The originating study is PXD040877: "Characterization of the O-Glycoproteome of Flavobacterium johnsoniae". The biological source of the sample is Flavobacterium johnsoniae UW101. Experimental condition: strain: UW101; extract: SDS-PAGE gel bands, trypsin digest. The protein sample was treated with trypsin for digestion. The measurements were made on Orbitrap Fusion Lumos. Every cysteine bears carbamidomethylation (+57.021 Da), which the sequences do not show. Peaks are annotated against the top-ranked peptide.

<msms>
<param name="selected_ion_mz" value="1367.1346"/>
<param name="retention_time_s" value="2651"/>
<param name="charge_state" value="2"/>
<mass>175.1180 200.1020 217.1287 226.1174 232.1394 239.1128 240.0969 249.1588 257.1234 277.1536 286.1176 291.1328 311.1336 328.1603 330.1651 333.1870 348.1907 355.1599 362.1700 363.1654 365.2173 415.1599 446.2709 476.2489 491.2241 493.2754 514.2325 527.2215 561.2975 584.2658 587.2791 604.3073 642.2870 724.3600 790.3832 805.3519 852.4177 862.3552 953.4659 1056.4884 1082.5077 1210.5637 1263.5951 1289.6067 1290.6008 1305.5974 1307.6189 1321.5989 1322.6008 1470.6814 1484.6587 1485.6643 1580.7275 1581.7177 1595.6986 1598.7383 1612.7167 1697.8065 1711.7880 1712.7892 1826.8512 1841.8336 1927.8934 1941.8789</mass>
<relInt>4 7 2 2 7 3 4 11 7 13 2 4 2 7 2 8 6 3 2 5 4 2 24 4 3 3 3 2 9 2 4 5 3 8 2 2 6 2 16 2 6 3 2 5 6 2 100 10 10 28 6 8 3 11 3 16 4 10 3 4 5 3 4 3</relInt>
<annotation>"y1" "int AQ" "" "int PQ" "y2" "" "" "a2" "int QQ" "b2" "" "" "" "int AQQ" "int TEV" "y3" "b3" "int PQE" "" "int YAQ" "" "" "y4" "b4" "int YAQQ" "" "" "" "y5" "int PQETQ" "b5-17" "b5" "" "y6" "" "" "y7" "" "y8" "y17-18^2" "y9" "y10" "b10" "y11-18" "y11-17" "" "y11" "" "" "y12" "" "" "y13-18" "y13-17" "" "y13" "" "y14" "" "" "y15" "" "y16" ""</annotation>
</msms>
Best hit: LYAQQW[+15.9949]TEVQYPQETQYDLTGR
Probability: 75%
Other contenders: none of these (prob. 25%)